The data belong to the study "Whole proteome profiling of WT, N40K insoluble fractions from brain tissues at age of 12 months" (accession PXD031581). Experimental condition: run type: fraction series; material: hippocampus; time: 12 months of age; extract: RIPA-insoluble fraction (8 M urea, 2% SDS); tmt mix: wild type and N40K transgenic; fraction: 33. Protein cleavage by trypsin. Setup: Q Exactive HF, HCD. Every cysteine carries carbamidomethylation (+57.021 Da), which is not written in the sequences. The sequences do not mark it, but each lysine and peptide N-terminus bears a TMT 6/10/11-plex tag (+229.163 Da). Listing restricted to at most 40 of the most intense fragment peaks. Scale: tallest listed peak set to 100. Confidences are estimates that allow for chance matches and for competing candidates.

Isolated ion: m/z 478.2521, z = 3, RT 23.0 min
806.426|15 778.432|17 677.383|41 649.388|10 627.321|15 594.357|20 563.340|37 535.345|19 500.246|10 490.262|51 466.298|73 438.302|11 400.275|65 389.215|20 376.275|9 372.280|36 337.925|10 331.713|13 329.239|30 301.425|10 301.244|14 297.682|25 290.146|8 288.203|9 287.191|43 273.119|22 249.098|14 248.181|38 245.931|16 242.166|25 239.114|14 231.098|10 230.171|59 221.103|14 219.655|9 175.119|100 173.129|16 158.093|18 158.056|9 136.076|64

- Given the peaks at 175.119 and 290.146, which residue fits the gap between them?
  The two peaks differ by 115.027; this matches aspartate (D), residue mass 115.027.

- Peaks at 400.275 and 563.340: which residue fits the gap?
  The gap equals 163.065 and corresponds to tyrosine (Y), which has a residue mass of 163.063.

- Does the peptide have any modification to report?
  The answer is no.

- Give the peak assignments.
  y1 +R	175.119
y2 +D	290.146
y3 +V	389.215
y4 +T	490.262
y5 +H	627.321
b1 +G	287.191
b2 +L	400.275
b3 +Y	563.340
b4 +N	677.383
b5 +E	806.426
y1-NH3	158.093
y2-NH3	273.119
a2	372.280
a3	535.345
a4	649.388
a5	778.432
int. HT-H2O	221.103
int. HT	239.114
imm. Y	136.076
whole tag	230.171

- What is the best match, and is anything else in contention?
  GLYNEHTVDR 0.99

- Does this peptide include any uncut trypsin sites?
  No missed sites.

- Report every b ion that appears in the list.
  b1, b2, b3, b4 and b5.

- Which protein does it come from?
  RNA demethylase ALKBH5 (Alkbh5, Q3TSG4), residues 118 to 127.